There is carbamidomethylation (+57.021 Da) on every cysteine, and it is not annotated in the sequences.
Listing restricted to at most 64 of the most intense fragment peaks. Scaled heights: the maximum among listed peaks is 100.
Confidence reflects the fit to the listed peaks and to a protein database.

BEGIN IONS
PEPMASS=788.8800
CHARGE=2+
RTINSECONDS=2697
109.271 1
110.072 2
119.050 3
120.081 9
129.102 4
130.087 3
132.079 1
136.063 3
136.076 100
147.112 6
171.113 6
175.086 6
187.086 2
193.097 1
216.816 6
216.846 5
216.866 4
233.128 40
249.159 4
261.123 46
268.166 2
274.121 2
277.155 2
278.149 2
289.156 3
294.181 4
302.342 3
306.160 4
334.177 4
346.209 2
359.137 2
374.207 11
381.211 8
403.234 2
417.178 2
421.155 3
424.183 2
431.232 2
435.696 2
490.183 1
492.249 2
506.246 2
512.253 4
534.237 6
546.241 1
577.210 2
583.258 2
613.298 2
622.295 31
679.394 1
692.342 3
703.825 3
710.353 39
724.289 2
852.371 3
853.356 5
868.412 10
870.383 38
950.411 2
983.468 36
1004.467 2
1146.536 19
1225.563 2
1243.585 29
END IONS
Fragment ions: 147.11: y(1), 294.18: y(2), 381.21: y(3), 512.25: y(4), 613.30: y(5), 710.35: y(6), 870.38: y(7), 435.70: y(7)++, 983.47: y(8), 1146.54: y(9), 1243.59: y(10), 622.30: y(10)++, 703.83: y(11)++, 171.11: b(2), 334.18: b(3), 431.23: b(4), 129.10: y(1)-H2O, 130.09: y(1)-NH3, 277.16: y(2)-NH3, 692.34: y(6)-H2O, 852.37: y(7)-H2O, 853.36: y(7)-NH3, 1225.56: y(10)-H2O, 403.23: a(4), 233.13: int. YP-CO, 261.12: int. YP, 274.12: int. IC, 359.14: int. CPT, 374.21: int. PYI, 417.18: int. PTMS, 424.18: int. YPY, 534.24: int. PYIC, 120.08: imm. F, 136.08: imm. Y
Possible identities:
#1 LGYPYICPTMSFK (confidence 99%)
Chemical formula: C74H109N15O19S2; Error: -0.7 ppm; Explained intensity: 85%; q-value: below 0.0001; Observed mass: 1575.745 Da

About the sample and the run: The biological source of the sample is Giardia duodenalis assemblage B. Proteins were cut into peptides with trypsin. Which instrument and fragmentation? Q Exactive HF and HCD.